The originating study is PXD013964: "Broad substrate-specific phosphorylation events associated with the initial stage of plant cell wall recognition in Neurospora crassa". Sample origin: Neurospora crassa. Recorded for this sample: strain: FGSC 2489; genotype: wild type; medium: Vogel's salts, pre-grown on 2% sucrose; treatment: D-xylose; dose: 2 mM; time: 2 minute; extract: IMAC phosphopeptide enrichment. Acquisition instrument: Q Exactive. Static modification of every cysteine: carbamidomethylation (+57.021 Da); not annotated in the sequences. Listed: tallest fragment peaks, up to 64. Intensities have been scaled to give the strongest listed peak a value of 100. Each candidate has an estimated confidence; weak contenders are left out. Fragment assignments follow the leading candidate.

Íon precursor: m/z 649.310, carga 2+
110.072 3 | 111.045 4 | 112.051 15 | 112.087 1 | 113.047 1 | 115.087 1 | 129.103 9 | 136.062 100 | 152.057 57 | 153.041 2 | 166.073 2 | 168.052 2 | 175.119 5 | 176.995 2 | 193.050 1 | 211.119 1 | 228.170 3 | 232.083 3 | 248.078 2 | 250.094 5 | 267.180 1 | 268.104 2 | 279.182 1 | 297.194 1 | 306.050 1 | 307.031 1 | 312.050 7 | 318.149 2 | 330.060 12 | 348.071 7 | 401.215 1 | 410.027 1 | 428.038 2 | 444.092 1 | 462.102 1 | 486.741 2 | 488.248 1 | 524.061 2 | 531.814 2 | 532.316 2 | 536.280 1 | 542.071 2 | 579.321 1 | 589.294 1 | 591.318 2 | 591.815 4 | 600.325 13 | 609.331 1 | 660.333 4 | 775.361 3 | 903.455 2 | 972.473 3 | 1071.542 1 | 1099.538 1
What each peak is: none made
Rank 1: unassigned
Measured neutral mass: 1296.605 Da